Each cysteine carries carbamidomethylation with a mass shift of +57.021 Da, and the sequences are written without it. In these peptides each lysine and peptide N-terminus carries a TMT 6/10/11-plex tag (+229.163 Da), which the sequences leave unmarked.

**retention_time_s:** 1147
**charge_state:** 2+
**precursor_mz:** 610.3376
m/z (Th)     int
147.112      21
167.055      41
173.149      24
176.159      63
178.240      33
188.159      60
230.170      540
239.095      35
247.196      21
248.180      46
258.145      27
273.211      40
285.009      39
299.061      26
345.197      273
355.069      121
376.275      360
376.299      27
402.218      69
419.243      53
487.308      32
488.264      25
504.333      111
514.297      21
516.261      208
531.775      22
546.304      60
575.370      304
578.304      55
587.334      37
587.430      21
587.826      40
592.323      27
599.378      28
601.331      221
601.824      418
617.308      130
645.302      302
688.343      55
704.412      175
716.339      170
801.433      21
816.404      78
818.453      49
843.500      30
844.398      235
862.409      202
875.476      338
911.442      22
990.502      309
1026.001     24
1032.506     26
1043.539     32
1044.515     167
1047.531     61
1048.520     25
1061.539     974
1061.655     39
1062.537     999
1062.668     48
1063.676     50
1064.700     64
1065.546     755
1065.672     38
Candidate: DGQDAAGK [60%] or another sequence or form [40%]
Annotation: whole tag 230.170, b1 345.197, y1 376.275, b2 402.218, y3-NH3 487.308, y3 504.333, y4 575.370, p-H2O²⁺ 601.331, p-NH3²⁺ 601.824, a4 617.308, b4 645.302, a5 688.343, b5 716.339, y6-NH3 801.433, a7 816.404, y6 818.453, b7 844.398, y7 875.476

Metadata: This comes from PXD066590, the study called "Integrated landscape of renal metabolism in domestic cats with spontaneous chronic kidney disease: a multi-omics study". The material is from Felis catus. Conditions of this sample: material: kidney cortex. Protein cleavage by trypsin. What were the spectra measured on? Orbitrap Fusion Lumos.